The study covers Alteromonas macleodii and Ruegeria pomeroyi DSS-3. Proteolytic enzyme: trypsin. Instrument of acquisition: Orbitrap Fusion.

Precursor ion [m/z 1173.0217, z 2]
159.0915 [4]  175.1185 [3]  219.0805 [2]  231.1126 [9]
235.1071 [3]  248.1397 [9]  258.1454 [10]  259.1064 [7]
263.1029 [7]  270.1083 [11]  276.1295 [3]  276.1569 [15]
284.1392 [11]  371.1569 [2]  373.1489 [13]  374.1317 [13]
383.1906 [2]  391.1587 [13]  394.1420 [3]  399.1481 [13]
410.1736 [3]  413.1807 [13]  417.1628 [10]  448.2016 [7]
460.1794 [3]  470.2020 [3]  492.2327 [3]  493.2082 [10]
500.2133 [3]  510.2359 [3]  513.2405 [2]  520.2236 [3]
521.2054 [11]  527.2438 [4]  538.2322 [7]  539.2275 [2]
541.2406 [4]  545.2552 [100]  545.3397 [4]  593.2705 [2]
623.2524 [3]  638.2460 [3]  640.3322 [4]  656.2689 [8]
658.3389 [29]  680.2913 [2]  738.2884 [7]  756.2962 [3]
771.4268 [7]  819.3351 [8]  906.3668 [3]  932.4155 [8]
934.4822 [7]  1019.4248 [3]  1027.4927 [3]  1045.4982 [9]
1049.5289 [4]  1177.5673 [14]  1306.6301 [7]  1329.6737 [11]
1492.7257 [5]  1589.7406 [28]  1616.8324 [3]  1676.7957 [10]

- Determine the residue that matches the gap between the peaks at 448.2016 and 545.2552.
  The observed gap, 97.0536, agrees with the residue mass of proline (P), 97.0528.

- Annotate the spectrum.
  y2 +EK 276.1569 | y4 +GD 448.2016 | y5 +P 545.2552 | y6 +L 658.3389 | y7 +I 771.4268 | y8 +Y 934.4822 | y9 +D 1049.5289 | y11 +GA 1177.5673 | y12 +E 1306.6301 | y14 +PW 1589.7406 | y15 +S 1676.7957 | b2 +QF 276.1295 | b3 +D 391.1587 | b4 +F 538.2322 | b6 +MS 756.2962 | y2-18 258.1454 | y5-18 527.2438 | y6-18 640.3322 | b2-17 259.1064 | b3-18 373.1489 | b3-17 374.1317 | b4-18 520.2236 | b4-17 521.2054 | b6-18 738.2884 | a2 248.1397 | a4 510.2359 | internal MS 219.0805 | internal FD-28 235.1071 | internal FD 263.1029 | internal PGD 270.1083 | internal PW 284.1392 | internal LPGD 383.1906 | internal DFM 394.1420 | internal PGDE 399.1481 | internal PWE 413.1807 | internal PWEG 470.2020 | internal SPWE 500.2133 | internal PWEGA 541.2406 | internal PWEGAD 656.2689 | immonium W 159.0915

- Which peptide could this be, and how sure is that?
  QFDFMSPWEGADYILPGDEK
Match confidence: 99%

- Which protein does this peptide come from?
  NADH-quinone oxidoreductase subunit C (nuoC, Q5LPR5, Ruegeria pomeroyi), residues 178 to 197.

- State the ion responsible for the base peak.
  The identity of the m/z 545.2552 peak is y5: the last 5 residues (PGDEK), charge 1+.

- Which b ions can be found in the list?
  b2, b3, b4 and b6.

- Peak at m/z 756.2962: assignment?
  m/z 756.2962, ion b6, the first 6 residues (QFDFMS), charge 1+.